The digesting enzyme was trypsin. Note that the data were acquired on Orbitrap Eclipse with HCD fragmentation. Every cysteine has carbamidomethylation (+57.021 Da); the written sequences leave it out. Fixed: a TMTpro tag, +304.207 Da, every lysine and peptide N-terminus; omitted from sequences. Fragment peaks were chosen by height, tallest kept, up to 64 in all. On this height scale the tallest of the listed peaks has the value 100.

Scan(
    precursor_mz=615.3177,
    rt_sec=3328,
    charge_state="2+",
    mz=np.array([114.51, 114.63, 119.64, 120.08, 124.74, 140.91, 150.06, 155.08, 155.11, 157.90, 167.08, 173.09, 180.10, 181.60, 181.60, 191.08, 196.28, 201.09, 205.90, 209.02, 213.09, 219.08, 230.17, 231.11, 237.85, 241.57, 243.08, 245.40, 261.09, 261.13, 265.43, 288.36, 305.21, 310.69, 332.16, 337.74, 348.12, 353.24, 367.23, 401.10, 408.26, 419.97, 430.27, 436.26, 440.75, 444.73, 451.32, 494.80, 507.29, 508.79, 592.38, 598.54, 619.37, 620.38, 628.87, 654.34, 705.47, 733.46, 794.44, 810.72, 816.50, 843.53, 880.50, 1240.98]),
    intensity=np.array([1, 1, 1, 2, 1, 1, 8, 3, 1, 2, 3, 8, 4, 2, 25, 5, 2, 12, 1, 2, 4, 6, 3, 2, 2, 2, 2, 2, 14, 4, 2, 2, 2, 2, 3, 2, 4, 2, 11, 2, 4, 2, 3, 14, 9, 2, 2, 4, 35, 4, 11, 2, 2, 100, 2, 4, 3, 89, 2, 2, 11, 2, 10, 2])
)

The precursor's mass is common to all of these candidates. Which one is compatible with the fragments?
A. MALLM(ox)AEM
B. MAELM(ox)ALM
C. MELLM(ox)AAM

Answer A: MALLM(ox)AEM.

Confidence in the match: very high
Fragment matches:
150.06 y1
173.09 internal AE-CO
191.08 internal M(ox)A-CO
201.09 internal AE
219.08 internal M(ox)A
261.09 y2-H2O
261.13 internal LM(ox)
305.21 cleaved tag
332.16 internal LM(ox)A
348.12 internal M(ox)AE
408.26 a1
436.26 b1
507.29 b2
592.38 a3
620.38 b3
705.47 a4
733.46 b4
816.50 b5-CH4SO
880.50 b5